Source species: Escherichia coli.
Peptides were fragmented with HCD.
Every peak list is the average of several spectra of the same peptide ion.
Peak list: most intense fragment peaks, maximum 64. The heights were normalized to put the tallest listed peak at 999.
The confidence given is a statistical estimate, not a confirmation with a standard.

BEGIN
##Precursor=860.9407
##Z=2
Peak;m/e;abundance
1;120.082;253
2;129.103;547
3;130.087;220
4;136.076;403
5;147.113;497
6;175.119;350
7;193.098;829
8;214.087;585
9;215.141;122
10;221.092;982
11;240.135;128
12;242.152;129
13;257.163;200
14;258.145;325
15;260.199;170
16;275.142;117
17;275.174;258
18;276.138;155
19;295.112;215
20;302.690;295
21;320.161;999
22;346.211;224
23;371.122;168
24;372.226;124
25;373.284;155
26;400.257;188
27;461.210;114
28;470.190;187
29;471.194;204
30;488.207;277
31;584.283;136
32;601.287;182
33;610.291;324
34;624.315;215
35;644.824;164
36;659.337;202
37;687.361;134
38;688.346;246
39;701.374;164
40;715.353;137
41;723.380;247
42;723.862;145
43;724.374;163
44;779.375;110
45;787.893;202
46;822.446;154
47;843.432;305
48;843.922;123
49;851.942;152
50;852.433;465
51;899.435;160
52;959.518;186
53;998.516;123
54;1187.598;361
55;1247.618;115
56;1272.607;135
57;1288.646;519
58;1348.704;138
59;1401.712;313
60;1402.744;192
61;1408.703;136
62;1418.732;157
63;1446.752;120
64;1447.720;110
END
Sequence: GYVLTNNHVINQAQK with a sodium ion in place of a proton (+21.982 Da) (unlocalised)
Conf.: confident
Species: Escherichia coli
Peak labels:
mz,ion
136.076,immonium Y
193.098,a2
215.141,LT internal
221.092,b2
320.161,b3
610.291,y5
644.824,y11(2+)
701.374,y12(2+)
723.380,y6
724.374,y6 13C
822.446,y7
851.942,parent-18(2+)
852.433,parent-17(2+)
899.435,b8
959.518,y8
998.516,b9
1187.598,y10
1288.646,y11
1401.712,y12